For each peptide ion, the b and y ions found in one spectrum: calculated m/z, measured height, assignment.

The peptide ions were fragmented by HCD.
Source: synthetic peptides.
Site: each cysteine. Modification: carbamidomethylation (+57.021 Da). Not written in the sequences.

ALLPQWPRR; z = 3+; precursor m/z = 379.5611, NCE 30
175.12/11(y_1) 185.13/17(b_2) 298.21/1(b_3)
307.68/3(y_4^2) 371.71/5(y_5^2) 420.24/100(y_6^2)
428.27/6(y_3) 476.78/41(y_7^2) 533.32/5(y_8^2)
614.35/6(y_4) 742.41/3(y_5) 839.46/2(y_6)

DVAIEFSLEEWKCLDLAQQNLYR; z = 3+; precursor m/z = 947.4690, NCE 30
175.12/29(y_1) 215.10/74(b_2) 286.14/100(b_3)
338.18/21(y_2) 399.22/24(b_4) 451.27/5(y_3)
528.27/15(b_5) 565.31/21(y_4) 693.37/27(y_5)
761.40/5(y_12^2) 821.43/38(y_6) 854.44/12(y_13^2)
892.46/48(y_7) 983.48/12(y_15^2) 1005.55/33(y_8)
1040.02/19(y_16^2) 1083.54/24(y_17^2) 1120.57/39(y_9)
1157.07/38(y_18^2) 1221.59/53(y_19^2) 1233.66/12(y_10)
1278.13/13(y_20^2) 1313.65/14(y_21^2) 1393.69/40(y_11)
1521.78/7(y_12)

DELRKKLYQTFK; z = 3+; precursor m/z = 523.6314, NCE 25
147.11/9(y_1) 245.08/7(b_2) 294.18/2(y_2)
385.73/13(b_6^2) 395.23/1(y_3) 442.27/17(b_7^2)
464.27/5(y_7^2) 523.29/100(y_4) 587.83/2(b_9^2)
638.36/4(b_10^2) 642.36/2(b_5) 662.91/8(y_10^2)
686.35/6(y_5) 711.89/18(b_11^2) 799.43/7(y_6)

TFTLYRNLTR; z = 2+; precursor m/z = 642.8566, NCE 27
175.12/100(y_1) 249.12/45(b_2) 276.17/9(y_2)
350.17/24(b_3) 389.25/7(y_3) 463.26/4(b_4)
468.27/4(y_7^2) 503.29/18(y_4) 518.80/11(y_8^2)
555.80/7(b_9^2) 592.33/9(y_9^2) 626.32/7(b_5)
782.42/9(b_6) 896.46/5(b_7) 1009.55/13(b_8)
1036.59/4(y_8) 1110.59/53(b_9)

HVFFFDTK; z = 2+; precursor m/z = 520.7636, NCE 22
147.11/7(y_1) 237.13/73(b_2) 248.16/100(y_2)
363.19/2(y_3) 384.20/6(b_3) 510.26/3(y_4)
531.27/4(b_4) 657.32/5(y_5) 678.34/2(b_5)
793.37/53(b_6) 804.39/55(y_6) 894.41/4(b_7)
903.46/13(y_7)

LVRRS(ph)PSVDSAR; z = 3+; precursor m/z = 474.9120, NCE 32
175.12/18(y_1) 213.16/2(b_2) 246.16/2(y_2)
263.18/13(b_4^2) 333.19/46(y_3) 346.68/56(b_5^2)
366.19/27(y_7^2) 369.26/5(b_3) 438.73/2(b_7^2)
488.26/2(b_8^2) 527.74/2(y_9^2) 545.77/13(b_9^2)
547.28/30(y_5) 589.29/4(b_10^2) 605.79/5(y_10^2)
624.81/2(b_11^2) 634.32/23(y_6) 655.32/2(y_11^2)
692.36/3(b_5) 731.37/100(y_7)

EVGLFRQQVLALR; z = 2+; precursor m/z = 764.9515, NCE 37
175.12/100(y_1) 229.12/17(b_2) 286.14/25(b_3)
288.20/12(y_2) 359.24/21(y_3) 399.22/8(b_4)
472.32/21(y_4) 479.76/8(b_8^2) 492.31/4(y_8^2)
529.29/12(b_9^2) 565.84/8(y_9^2) 571.39/12(y_5)
650.90/8(y_11^2) 699.45/25(y_6) 700.43/79(y_12^2)
702.39/12(b_6) 827.51/50(y_7) 830.45/8(b_7)
958.51/21(b_8) 1057.58/21(b_9) 1170.66/17(b_10)
1241.70/29(b_11) 1354.78/21(b_12)

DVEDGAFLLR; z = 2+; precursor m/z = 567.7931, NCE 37
175.12/36(y_1) 215.10/45(b_2) 288.20/20(y_2)
344.15/3(b_3) 401.29/24(y_3) 548.36/40(y_4)
619.39/13(y_5) 676.41/100(y_6) 791.44/69(y_7)
920.48/97(y_8)